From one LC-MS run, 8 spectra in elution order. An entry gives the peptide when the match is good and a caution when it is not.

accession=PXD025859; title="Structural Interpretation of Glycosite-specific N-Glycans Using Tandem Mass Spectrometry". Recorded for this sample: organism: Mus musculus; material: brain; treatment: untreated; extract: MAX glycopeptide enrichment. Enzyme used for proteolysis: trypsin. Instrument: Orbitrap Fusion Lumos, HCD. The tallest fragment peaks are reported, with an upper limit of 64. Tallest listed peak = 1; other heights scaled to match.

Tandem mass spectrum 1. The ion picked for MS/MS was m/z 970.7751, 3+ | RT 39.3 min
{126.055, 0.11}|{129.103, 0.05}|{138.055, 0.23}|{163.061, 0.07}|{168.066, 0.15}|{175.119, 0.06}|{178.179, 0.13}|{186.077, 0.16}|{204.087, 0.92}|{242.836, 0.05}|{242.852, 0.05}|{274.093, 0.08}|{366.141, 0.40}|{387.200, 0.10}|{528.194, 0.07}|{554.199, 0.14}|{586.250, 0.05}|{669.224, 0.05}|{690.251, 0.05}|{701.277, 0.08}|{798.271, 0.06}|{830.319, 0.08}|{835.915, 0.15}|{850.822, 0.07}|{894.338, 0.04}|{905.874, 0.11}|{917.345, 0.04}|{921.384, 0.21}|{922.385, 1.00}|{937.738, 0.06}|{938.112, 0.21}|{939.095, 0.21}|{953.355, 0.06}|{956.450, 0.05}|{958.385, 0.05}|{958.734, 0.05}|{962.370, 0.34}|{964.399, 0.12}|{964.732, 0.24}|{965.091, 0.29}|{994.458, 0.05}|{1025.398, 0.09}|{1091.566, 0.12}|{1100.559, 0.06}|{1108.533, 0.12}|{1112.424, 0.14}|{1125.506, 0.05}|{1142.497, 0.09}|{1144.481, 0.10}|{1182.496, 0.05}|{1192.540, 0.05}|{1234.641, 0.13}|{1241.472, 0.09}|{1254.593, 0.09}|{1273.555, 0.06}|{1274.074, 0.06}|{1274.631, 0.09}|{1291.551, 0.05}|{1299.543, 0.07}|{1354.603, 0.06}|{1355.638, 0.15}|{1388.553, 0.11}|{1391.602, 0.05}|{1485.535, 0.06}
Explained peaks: 1100.559 y11, 835.915 y16++, 1291.551 y25++, 1391.602 y27++, 953.355 b9, 905.874 b17++, 1182.496 b23++, 129.103 y1-H2O, 1142.497 b12-H3PO4, 938.112 prec-H3PO4+++, 965.091 prec-NH3+++
Candidate: KAEGAGT(ph)EEEGTPKESEPQAAADATEVK
Chance of being right: 0.35
Other contenders: KAEGAGTEEEGT(ph)PKESEPQAAADATEVK (prob. 0.30)
The site of the modification is ambiguous.
Neutral mass: 2909.303 Da

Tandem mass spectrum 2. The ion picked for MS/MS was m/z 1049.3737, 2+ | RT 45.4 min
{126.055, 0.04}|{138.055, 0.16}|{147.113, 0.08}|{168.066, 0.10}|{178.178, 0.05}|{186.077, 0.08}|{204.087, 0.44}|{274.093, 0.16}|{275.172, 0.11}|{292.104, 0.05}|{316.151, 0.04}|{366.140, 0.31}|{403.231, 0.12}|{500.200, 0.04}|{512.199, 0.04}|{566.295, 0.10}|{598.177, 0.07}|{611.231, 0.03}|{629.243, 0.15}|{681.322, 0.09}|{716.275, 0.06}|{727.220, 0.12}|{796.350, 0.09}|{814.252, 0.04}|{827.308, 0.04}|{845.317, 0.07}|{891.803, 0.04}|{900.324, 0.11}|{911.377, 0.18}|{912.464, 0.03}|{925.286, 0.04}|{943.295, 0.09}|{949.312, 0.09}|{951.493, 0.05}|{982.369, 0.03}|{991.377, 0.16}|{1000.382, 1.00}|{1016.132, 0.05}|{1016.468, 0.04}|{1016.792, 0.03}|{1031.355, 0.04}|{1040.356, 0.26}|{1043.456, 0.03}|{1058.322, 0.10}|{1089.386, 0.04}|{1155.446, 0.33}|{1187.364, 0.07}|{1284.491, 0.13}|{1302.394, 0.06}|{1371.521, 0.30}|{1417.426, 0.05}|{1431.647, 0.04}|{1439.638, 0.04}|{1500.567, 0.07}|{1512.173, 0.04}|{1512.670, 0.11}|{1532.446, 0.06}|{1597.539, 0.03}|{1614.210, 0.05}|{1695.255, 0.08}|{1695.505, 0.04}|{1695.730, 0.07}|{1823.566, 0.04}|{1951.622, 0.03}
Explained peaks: 147.113 y1, 275.172 y2, 403.231 y3, 566.295 y4, 681.322 y5, 796.350 y6, 911.377 y7, 1155.446 y9, 1284.491 y10, 1371.521 y11, 1500.567 y12, 891.803 y14++, 949.312 y15++, 316.151 b3, 598.177 b5, 727.220 b6, 814.252 b7, 943.295 b8, 1058.322 b9, 1187.364 b10, 1302.394 b11, 1417.426 b12, 1532.446 b13, 1695.505 b14, 1823.566 b15, 1951.622 b16, 512.199 y8-NH3++, 900.324 y15-H3PO4++, 500.200 b5-H3PO4, 629.243 b6-H3PO4, 716.275 b7-H3PO4, 845.317 b8-H3PO4, 925.286 b8-H2O, 1089.386 b10-H3PO4, 1597.539 b14-H3PO4, 1000.382 prec-H3PO4++, 1040.356 prec-H2O++
Candidate: SLDS(ph)DESEDEDDDYQQK
Chance of being right: 0.99
Monoisotopic mass: 2096.7219 Da; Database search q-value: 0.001; Neutral mass: 2096.733 Da

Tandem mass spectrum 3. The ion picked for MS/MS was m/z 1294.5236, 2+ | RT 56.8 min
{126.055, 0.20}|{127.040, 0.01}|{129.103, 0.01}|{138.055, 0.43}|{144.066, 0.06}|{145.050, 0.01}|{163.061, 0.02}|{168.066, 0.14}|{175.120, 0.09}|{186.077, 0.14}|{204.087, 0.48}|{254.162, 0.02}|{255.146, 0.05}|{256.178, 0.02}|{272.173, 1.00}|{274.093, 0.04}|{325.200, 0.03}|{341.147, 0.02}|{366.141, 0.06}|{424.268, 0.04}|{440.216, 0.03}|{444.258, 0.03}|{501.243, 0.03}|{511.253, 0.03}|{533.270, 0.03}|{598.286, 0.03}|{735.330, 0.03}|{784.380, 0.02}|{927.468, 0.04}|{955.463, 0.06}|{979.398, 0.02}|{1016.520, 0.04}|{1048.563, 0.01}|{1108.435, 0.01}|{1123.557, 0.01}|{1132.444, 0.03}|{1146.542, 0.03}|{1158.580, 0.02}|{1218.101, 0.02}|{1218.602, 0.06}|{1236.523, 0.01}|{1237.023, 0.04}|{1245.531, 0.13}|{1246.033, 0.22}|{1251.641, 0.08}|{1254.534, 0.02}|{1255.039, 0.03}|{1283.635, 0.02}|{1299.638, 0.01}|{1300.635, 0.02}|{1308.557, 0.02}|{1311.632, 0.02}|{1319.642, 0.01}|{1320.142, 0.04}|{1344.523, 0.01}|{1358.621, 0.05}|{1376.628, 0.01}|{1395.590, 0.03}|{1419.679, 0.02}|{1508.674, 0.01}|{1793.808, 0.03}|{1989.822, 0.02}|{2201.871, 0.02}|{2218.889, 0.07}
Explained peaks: 175.120 y1, 272.173 y2, 501.243 y4, 1132.444 y9, 1344.523 y11, 256.178 b2, 254.162 y2-H2O, 255.146 y2-NH3, 325.200 b3-H3PO4, 424.268 b4-H3PO4, 784.380 b7-H3PO4, 1146.542 b10-H3PO4, 1358.621 b12-H3PO4, 1989.822 b17-H3PO4, 2218.889 b19-H3PO4, 1245.531 prec-H3PO4++, 366.141 int VS(ph)V, 1246.033 prec-H3PO4++ iso1
Candidate: RVS(ph)VC(cam)AETFNPDEEEEDNDPR
Chance of being right: 0.95
Monoisotopic mass: 2587.0170 Da; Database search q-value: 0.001; Neutral mass: 2587.033 Da

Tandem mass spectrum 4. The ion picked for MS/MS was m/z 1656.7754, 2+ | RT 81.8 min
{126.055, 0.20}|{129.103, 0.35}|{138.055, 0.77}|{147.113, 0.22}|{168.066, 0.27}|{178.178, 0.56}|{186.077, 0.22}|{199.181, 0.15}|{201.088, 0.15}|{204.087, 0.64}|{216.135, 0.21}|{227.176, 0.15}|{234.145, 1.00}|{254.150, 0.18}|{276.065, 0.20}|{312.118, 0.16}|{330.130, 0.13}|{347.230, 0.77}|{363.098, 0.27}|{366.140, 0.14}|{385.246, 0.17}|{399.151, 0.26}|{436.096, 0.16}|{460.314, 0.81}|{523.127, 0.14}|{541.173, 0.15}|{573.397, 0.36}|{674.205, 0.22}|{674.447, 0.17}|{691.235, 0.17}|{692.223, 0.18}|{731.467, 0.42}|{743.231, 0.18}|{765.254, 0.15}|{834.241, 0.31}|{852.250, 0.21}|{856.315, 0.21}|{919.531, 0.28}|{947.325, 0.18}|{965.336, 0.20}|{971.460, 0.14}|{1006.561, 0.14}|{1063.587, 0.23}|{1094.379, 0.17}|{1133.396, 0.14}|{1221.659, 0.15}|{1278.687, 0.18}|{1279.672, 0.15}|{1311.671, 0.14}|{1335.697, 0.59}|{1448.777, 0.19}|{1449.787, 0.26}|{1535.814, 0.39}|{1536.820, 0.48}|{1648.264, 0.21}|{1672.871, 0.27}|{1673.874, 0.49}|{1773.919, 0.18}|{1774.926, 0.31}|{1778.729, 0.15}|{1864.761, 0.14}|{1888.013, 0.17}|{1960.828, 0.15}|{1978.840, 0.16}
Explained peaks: 147.113 y1, 234.145 y2, 347.230 y3, 460.314 y4, 573.397 y5, 674.447 y6, 731.467 y7, 919.531 y9, 1006.561 y10, 1063.587 y11, 1221.659 y13, 1278.687 y14, 1335.697 y15, 1448.777 y16, 1535.814 y17, 1672.871 y18, 1773.919 y19, 201.088 b2, 330.130 b3, 692.223 b6, 852.250 b7, 965.336 b8, 1094.379 b9, 1864.761 b16, 129.103 y1-H2O, 216.135 y2-H2O, 312.118 b3-H2O, 399.151 b4-H2O, 674.205 b6-H2O, 834.241 b7-H2O, 947.325 b8-H2O, 1133.396 b10-H2O, 1648.264 prec-NH3++, 199.181 int LL-CO, 227.176 int LL, 276.065 int C(cam)D, 363.098 int SC(cam)D, 385.246 int GTLL, 436.096 int C(cam)DC(cam), 523.127 int SC(cam)DC(cam), 1449.787 y16 iso1, 1536.820 y17 iso1, 1673.874 y18 iso1, 1774.926 y19 iso1
Candidate: EAESC(cam)DC(cam)LQ(deam)GFQLTHSLGGGTGSGMGTLLISK
Chance of being right: 0.85
Other contenders: EAESC(cam)DC(cam)LQGFQ(deam)LTHSLGGGTGSGMGTLLISK (prob. 0.05); EAESC(cam)DC(cam)LQGFQ(deam)LTHSLGGGTGSGMGTLLLSK (prob. 0.05)
Monoisotopic mass: 3311.5108 Da; Neutral mass: 3311.536 Da

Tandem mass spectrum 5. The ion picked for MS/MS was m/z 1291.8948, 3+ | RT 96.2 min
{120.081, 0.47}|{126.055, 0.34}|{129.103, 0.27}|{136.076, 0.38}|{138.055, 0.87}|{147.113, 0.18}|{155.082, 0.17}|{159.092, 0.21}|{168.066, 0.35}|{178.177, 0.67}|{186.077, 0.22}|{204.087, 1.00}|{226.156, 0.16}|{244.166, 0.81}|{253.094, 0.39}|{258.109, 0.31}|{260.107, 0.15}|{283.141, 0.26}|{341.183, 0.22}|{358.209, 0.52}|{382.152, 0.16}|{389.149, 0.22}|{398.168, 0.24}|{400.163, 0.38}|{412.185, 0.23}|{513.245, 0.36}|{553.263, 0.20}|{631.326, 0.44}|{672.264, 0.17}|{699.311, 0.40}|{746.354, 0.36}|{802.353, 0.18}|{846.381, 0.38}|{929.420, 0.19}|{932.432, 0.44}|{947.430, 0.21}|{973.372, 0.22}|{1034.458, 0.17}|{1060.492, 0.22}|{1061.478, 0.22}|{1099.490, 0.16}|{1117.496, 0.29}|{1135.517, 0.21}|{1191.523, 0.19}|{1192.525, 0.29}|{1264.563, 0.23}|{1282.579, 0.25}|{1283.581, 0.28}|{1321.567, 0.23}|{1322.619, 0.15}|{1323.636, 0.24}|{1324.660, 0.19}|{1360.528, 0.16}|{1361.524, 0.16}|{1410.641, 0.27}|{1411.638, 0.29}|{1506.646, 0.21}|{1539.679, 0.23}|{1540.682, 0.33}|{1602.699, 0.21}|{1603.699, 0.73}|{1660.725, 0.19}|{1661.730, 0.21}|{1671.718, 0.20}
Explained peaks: 147.113 y1, 244.166 y2, 358.209 y3, 631.326 y5, 746.354 y6, 932.432 y7, 1061.478 y8, 1192.525 y9, 1321.567 y10, 1506.646 y12, 1603.699 y13, 802.353 y13++, 253.094 b2, 400.163 b3, 513.245 b4, 699.311 b6, 846.381 b7, 947.430 b8, 1034.458 b9, 1135.517 b10, 1282.579 b11, 1410.641 b12, 1539.679 b13, 129.103 y1-H2O, 226.156 y2-H2O, 341.183 y3-NH3, 382.152 b3-H2O, 929.420 b8-H2O, 1117.496 b10-H2O, 1264.563 b11-H2O, 155.082 int PG, 258.109 int QE, 260.107 int MQ, 283.141 int ANP, 389.149 int QEM, 412.185 int PGQE, 672.264 int PGQEMQ(deam), 120.081 immonium F, 159.092 immonium W, 1283.581 b11 iso1, 1411.638 b12 iso1, 1540.682 b13 iso1
Candidate: HDFIGEFTSTFQEMQEGTANPGQEMQ(deam)WDC(cam)INPK
Chance of being right: 0.85
Other contenders: HDFIGEFTSTFQEMQEGTANPGQ(deam)EMQWDC(cam)INPK (prob. 0.10)
The site of the modification is ambiguous.
Monoisotopic mass: 3872.6393 Da; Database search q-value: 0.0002; Neutral mass: 3872.663 Da

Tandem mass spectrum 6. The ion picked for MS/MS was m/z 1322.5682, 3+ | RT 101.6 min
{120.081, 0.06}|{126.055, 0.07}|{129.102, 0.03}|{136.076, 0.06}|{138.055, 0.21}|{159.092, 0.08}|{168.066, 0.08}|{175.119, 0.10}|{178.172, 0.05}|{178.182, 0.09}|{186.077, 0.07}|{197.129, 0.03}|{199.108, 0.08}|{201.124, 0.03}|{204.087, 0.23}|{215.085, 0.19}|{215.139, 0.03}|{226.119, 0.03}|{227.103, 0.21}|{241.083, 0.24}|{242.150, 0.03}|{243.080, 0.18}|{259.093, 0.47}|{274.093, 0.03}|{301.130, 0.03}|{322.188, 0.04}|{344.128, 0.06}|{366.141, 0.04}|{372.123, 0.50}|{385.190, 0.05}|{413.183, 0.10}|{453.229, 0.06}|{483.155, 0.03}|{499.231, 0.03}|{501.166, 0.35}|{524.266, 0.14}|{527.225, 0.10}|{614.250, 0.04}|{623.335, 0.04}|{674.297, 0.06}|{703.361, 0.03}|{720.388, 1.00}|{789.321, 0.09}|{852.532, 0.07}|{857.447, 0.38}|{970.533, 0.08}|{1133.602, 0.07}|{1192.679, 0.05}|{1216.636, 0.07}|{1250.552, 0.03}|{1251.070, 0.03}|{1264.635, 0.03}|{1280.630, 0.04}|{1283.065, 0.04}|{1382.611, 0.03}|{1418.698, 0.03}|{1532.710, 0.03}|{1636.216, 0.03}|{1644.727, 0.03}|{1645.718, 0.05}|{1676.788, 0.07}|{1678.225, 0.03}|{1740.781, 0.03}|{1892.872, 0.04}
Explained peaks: 175.119 y1, 322.188 y2, 453.229 y3, 524.266 y4, 623.335 y5, 720.388 y6, 857.447 y7, 970.533 y8, 1133.602 y9, 1280.630 y10, 1740.781 y15, 243.080 b2, 372.123 b3, 501.166 b4, 614.250 b5, 703.361 y6-NH3, 1216.636 y10-CH4SO, 1418.698 y12-CH4SO, 1676.788 y15-CH4SO, 1892.872 y17-CH4SO, 483.155 b4-H2O, 215.085 a2, 344.128 a3, 197.129 int PV, 199.108 int PE-CO, 227.103 int PE, 241.083 int EE-H2O, 259.093 int EE, 301.130 int WN, 413.183 int PEW, 527.225 int PEWN, 674.297 int PEWNF, 789.321 int PEWNFD, 120.081 immonium F, 136.076 immonium Y, 159.092 immonium W
Candidate: C(pyrocam)VEELPEWNFDGSSTFQSEGSNSDM(ox)YLHPVAMFR
Chance of being right: 0.40
Neutral mass: 3964.683 Da

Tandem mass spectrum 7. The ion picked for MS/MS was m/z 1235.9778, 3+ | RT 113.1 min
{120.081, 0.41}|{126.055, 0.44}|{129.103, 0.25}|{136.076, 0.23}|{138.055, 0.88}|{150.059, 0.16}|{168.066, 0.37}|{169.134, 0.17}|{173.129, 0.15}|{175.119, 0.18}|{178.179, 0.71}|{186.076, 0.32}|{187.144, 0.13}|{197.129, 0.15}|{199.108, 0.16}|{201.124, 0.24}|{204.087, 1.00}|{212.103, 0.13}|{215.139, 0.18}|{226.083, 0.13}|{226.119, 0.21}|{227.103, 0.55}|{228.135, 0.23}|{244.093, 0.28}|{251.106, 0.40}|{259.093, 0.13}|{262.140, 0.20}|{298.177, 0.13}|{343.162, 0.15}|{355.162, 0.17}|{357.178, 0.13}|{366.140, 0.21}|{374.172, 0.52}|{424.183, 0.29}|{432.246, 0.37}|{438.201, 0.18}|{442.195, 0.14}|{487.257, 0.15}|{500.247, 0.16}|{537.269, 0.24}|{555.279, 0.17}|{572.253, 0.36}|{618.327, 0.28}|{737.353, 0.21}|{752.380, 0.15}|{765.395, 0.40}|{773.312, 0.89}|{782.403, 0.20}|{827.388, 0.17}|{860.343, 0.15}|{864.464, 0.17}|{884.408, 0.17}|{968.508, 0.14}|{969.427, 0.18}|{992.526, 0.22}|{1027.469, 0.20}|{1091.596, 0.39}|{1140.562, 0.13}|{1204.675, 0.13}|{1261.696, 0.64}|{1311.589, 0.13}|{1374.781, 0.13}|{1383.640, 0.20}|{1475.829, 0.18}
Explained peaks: 262.140 y2, 432.246 y4, 618.327 y5, 765.395 y6, 864.464 y7, 992.526 y8, 1091.596 y9, 1204.675 y10, 1261.696 y11, 1374.781 y12, 1475.829 y13, 129.103 y1-H2O, 355.162 b4-H2O, 212.103 int PGG, 228.135 int VGA, 298.177 int PVT, 424.183 int PPGGD, 120.081 immonium F
Candidate: EGSVTIVGAVSPPGGDFSDPVTSATLGIVQVFWGLDK as its M+3 isotope
Chance of being right: 0.90
Monoisotopic mass: 3701.8829 Da; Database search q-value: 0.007; Neutral mass: 3704.912 Da (M+3 peak)

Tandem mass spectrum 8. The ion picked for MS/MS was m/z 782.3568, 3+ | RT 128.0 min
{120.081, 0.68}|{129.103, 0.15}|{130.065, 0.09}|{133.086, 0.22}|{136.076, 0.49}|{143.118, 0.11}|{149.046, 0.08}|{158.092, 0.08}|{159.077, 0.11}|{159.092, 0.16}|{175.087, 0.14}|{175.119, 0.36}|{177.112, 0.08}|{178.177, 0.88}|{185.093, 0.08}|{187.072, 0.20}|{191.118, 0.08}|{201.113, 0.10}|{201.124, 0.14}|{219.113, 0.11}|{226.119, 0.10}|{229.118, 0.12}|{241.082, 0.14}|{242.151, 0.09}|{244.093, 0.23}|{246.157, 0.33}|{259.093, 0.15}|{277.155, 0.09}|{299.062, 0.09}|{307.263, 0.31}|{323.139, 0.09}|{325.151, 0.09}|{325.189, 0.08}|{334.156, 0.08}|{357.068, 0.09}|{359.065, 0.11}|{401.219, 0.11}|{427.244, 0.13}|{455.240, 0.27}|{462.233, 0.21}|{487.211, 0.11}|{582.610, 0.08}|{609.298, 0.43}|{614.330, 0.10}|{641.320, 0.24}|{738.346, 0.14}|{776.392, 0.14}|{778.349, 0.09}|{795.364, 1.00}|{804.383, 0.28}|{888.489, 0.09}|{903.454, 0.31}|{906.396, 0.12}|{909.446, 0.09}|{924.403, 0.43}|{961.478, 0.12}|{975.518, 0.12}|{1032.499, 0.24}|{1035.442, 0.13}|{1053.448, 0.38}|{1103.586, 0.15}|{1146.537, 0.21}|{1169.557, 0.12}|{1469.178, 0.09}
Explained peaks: 175.119 y1, 246.157 y2, 219.113 b2, 455.240 b4, 641.320 b5, 804.383 b6, 903.454 b7, 158.092 y1-NH3, 191.118 a2, 427.244 a4, 776.392 a6, 487.211 int HWY, 120.081 immonium F, 136.076 immonium Y, 159.092 immonium W
Candidate: AFVHWYVSEGMEEGEFAEAR as its M+1 isotope
Chance of being right: 0.85
Monoisotopic mass: 2343.0266 Da; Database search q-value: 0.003; Neutral mass: 2344.049 Da (M+1 peak)